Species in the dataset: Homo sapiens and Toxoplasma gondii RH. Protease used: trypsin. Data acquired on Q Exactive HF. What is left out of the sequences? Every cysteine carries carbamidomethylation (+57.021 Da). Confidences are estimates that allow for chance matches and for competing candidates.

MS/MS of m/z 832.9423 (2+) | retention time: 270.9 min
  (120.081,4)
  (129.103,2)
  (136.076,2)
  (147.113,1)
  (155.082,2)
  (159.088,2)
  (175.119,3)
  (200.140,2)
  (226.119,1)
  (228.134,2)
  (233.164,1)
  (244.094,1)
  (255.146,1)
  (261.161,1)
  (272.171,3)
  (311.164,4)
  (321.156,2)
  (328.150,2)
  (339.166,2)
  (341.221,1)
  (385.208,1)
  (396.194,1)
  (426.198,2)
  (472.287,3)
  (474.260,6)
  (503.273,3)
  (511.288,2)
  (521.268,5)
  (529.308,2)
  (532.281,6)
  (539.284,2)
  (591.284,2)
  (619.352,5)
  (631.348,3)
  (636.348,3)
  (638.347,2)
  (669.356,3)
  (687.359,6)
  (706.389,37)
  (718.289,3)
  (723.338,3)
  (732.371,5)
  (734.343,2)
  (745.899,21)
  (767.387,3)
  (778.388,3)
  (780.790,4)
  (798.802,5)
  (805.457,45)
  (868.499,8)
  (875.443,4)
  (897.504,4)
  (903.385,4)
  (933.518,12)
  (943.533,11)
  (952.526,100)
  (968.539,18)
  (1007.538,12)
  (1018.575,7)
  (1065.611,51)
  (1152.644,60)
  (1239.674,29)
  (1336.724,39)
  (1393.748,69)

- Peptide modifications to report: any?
  No, there is none to report.

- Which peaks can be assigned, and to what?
  175.119,y1
272.171,y2
472.287,y4
619.352,y5
706.389,y6
805.457,y7
952.526,y8
1065.611,y9
1152.644,y10
1239.674,y11
1336.724,y12
1393.748,y13
745.899,y14^2
426.198,b5
255.146,y2-NH3
155.082,int. PG
233.164,int. LF-CO
261.161,int. LF
339.166,int. SPGP
385.208,int. PSSL
539.284,int. PGPSSL
631.348,int. PSSLFV
120.081,immonium F

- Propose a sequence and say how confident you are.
  SSPGPSSLFVSFLSPR
Match confidence: firm
Lower-ranked matches: none

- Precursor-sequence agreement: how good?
  The theoretical m/z is 832.9358, which gives an error of +7.8 ppm.

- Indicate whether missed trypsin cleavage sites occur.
  There are none.